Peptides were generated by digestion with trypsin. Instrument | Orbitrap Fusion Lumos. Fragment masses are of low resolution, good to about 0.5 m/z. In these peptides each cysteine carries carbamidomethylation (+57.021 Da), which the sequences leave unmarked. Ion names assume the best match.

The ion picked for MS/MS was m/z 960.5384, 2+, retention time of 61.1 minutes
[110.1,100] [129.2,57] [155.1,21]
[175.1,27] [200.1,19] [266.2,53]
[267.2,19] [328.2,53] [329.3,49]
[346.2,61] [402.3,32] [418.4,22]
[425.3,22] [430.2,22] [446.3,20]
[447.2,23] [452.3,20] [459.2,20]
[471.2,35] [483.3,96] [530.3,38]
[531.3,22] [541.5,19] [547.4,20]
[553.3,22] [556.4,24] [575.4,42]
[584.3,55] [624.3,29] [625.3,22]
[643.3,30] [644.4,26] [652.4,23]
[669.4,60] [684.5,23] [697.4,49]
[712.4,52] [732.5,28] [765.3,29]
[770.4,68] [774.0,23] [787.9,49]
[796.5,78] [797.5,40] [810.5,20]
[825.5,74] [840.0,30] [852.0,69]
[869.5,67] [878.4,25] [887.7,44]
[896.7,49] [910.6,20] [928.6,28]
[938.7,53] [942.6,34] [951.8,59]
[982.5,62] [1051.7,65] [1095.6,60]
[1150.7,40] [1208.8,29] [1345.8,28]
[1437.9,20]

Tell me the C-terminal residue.
Lysine, written K.

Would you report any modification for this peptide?
Modifications to report: none.

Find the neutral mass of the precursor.
1919.062 Da, obtained as 2 × (m/z − 1.00728).

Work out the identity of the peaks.
110.1 Imm-H; 483.3 y4; 825.5 b7; 852.0 b15++; 770.4 y7; 869.5 y8; 1051.7 b9; 982.5 y9; 346.2 y3; 669.4 y6; 1095.6 y10; 951.8 precursor-H2O++; 129.2 y1-H2O; 328.2 y3-H2O; 938.7 b8; 712.4 b6; 896.7 y16++; 887.7 b16++ or y16-H2O++; 575.4 b5; 1150.7 b10; 840.0 y15++; 1208.8 y11; 1345.8 y12; 652.4 y6-NH3; 418.4 a4; 910.6 a8; 547.4 a5; 446.3 b4; 1437.9 b13; 200.1 y2-H2O

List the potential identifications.
KLGFEHLLLVTGEHQAK
Probability: 0.99
Also possible: n/a